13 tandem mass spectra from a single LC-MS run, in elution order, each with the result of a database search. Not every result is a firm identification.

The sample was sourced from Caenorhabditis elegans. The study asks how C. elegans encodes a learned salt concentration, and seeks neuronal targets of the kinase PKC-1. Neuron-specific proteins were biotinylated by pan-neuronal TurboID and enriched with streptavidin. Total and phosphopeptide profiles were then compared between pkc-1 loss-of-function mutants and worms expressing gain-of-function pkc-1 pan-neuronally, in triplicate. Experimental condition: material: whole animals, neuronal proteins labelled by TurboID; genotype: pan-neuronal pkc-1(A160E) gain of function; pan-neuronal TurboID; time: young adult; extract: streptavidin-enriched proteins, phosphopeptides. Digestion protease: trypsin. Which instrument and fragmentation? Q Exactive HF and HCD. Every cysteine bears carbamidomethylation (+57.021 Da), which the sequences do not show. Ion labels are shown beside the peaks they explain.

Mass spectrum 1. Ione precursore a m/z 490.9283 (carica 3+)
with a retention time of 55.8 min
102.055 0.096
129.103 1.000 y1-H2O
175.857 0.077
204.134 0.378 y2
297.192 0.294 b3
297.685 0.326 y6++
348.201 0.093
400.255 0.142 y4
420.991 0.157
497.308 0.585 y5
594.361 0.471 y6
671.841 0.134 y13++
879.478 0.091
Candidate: KPAKS[Phospho]PTSPPPVGK
Probability: 0.60
Other possibilities: KPAKSPTS[Phospho]PPPVGK (0.35); KPAKSPT[Phospho]SPPPVGK (0.05)
The site of the modification is ambiguous.
Taxon: Caenorhabditis elegans

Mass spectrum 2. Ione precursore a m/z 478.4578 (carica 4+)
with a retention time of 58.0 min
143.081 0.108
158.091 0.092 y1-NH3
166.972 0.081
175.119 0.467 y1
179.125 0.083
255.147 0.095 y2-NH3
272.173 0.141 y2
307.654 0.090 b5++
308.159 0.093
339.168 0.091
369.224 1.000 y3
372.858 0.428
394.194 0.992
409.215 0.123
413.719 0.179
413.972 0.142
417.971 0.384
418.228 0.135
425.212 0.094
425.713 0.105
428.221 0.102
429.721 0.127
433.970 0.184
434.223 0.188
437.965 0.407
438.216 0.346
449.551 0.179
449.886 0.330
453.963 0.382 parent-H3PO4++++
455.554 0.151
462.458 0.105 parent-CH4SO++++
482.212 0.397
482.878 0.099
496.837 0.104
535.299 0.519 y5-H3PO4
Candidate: ADRDRPM[Oxidation]RPS[Phospho]PS[Phospho]PPR
Probability: 0.90
Other possibilities: none close
Modified residues: oxidation on M7, phosphorylation on S10 and phosphorylation on S12 | Share of listed intensity explained: 34% | Taxon: Caenorhabditis elegans

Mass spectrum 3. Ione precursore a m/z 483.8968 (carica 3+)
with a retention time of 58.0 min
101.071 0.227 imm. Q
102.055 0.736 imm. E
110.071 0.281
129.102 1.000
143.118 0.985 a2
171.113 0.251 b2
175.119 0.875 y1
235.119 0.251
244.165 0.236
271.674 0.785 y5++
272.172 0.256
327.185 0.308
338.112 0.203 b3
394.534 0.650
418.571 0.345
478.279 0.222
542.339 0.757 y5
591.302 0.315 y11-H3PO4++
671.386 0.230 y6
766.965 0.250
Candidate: AVS[Phospho]PTQDEPAAKR
Probability: 0.80
Other possibilities: AVSPT[Phospho]QDEPAAKR (0.10)
The site of the modification is ambiguous.
Taxon: Caenorhabditis elegans

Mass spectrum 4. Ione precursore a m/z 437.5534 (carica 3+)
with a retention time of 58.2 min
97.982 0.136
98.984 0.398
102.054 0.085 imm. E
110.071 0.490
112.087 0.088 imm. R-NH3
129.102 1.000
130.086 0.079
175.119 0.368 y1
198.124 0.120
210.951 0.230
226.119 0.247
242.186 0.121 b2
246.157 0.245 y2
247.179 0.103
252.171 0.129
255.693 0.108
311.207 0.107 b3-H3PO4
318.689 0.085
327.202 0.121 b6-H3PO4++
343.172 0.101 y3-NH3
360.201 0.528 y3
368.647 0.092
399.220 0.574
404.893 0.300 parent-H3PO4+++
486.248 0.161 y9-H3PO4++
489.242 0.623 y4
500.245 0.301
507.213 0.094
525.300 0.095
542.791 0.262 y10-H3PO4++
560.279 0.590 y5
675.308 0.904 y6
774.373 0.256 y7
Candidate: KLS[Phospho]KVDAENAR
Probability: 0.99
Other possibilities: none close
Modified residues: phosphorylation on S3 | Share of listed intensity explained: 53% | Taxon: Caenorhabditis elegans

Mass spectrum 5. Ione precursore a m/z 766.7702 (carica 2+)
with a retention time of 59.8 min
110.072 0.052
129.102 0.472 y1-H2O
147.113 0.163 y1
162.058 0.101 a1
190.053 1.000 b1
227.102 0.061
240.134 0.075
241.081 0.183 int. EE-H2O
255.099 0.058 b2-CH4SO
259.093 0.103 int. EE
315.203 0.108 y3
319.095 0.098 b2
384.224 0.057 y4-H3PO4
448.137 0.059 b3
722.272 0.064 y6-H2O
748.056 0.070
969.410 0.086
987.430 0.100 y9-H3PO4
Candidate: [Acetyl]-M[Oxidation]EEETDEES[Phospho]PAK
Probability: 0.98
Other possibilities: none close
Modified residues: acetylation on the N-terminus, oxidation on M1 and phosphorylation on S9 | Share of listed intensity explained: 88% | Taxon: Caenorhabditis elegans

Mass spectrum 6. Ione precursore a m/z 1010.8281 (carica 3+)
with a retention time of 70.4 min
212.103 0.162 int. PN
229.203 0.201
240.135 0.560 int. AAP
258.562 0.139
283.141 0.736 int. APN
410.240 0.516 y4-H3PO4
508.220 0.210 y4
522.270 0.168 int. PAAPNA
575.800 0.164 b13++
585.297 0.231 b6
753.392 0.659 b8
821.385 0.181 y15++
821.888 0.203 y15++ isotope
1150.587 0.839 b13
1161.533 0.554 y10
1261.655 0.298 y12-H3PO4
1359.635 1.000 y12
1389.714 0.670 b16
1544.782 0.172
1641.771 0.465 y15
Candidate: KAQDAAPAPASAAPAAPNAPTPTAQQQPS[Phospho]PK
Probability: 0.60
Other possibilities: none close

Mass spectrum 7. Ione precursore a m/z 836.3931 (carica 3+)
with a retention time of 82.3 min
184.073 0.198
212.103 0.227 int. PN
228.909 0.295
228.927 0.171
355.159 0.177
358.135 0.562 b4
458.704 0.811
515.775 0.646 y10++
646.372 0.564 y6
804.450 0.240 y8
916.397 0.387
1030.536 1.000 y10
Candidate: DGQGVAASVQSVS[Phospho]PNPESAPTTTVK
Probability: 0.40
Other possibilities: DGQGVAASVQS[Phospho]VSPNPESAPTTTVK (0.10); DGQGVAAS[Phospho]VQSVSPNPESAPTTTVK (0.10)
The site of the modification is ambiguous.

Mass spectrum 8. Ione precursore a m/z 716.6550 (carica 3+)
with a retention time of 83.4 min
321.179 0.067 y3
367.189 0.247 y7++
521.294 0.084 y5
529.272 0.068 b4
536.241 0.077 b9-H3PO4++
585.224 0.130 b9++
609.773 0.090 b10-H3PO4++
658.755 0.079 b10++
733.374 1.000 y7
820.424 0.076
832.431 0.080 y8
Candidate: KREDS[Phospho]QTDEFVPDSLSSK
Probability: 0.60
Other possibilities: KREDSQT[Phospho]DEFVPDSLSSK (0.30)
The site of the modification is ambiguous.
Taxon: Caenorhabditis elegans

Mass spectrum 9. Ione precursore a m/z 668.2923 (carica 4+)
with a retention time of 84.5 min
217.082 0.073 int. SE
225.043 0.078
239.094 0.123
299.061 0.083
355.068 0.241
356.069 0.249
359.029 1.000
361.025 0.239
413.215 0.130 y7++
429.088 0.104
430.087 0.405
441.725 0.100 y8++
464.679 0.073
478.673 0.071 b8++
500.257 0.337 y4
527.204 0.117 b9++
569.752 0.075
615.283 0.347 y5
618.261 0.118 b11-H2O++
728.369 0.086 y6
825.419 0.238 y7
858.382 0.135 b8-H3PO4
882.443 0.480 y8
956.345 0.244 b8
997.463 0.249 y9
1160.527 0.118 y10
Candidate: KSSAHS[Phospho]DYPISEQYDGPLDSTHR
Probability: 0.30
Other possibilities: KS[Phospho]SAHSDYPISEQYDGPLDSTHR (0.30); KSS[Phospho]AHSDYPISEQYDGPLDSTHR (0.25); KSSAHSDY[Phospho]PISEQYDGPLDSTHR (0.05)
The site of the modification is ambiguous.
Taxon: Caenorhabditis elegans

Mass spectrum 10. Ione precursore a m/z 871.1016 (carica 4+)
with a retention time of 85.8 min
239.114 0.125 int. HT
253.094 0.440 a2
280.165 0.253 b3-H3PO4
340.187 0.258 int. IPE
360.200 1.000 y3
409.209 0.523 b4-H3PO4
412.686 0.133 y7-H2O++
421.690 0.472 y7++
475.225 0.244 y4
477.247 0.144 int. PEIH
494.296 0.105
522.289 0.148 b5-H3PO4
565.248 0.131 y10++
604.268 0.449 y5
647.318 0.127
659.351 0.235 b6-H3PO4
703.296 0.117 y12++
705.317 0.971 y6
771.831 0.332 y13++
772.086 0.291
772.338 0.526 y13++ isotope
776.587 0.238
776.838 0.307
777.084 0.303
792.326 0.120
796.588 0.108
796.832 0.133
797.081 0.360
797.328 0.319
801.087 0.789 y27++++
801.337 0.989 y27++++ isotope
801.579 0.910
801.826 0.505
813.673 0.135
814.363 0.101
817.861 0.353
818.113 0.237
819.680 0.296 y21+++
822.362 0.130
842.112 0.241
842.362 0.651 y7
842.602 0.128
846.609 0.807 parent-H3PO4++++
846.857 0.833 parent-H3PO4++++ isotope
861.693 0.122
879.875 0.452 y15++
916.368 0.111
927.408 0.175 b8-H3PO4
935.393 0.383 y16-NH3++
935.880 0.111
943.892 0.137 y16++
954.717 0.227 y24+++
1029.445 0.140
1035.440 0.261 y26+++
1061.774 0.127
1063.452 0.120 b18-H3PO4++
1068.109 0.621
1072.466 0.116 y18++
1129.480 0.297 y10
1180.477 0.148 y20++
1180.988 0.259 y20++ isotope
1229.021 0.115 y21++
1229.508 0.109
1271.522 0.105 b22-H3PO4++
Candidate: S[Phospho]IPEIHTS[Phospho]PSEEQQSEHFESAEHTEDQGR
Probability: 0.80
Other possibilities: S[Phospho]IPEIHT[Phospho]SPSEEQQSEHFESAEHTEDQGR (0.15)
The site of the modification is ambiguous.
Taxon: Caenorhabditis elegans

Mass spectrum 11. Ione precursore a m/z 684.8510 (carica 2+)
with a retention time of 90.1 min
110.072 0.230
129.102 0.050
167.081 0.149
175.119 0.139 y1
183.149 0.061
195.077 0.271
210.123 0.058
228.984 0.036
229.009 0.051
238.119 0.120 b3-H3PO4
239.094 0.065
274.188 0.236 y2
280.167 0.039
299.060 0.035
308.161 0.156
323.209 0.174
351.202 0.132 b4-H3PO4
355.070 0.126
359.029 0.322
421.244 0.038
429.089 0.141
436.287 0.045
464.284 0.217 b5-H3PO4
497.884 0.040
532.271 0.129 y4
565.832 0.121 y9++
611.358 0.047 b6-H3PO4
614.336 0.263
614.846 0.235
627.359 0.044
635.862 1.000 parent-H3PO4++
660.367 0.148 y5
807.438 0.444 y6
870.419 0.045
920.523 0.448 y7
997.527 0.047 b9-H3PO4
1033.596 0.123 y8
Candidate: AS[Phospho]PIIFKEEVR
Probability: 0.99
Other possibilities: none close
Modified residues: phosphorylation on S2 | Share of listed intensity explained: 56% | Taxon: Caenorhabditis elegans

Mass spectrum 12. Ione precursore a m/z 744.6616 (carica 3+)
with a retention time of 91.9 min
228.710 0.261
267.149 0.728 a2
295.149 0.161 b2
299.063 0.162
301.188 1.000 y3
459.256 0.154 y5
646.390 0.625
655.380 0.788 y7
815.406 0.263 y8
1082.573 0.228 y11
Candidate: FFSDSQSSS[Phospho]PPAVCPVSAPGK
Probability: 0.50
Other possibilities: FFSDSQSS[Phospho]SPPAVCPVSAPGK (0.15); FFSDSQS[Phospho]SSPPAVCPVSAPGK (0.10); FFSDS[Phospho]QSSSPPAVCPVSAPGK (0.10)
The site of the modification is ambiguous.

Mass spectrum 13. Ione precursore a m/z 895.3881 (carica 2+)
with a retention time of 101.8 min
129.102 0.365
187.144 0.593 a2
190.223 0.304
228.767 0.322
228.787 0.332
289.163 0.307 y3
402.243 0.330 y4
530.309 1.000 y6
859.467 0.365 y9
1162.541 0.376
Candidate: TISMDS[Phospho]TDSEIGALGGR
Probability: 0.35
Other possibilities: TIS[Phospho]MDSTDSEIGALGGR (0.20); T[Phospho]ISMDSTDSEIGALGGR (0.20); TISMDST[Phospho]DSEIGALGGR (0.10)
The site of the modification is ambiguous.
Taxon: Caenorhabditis elegans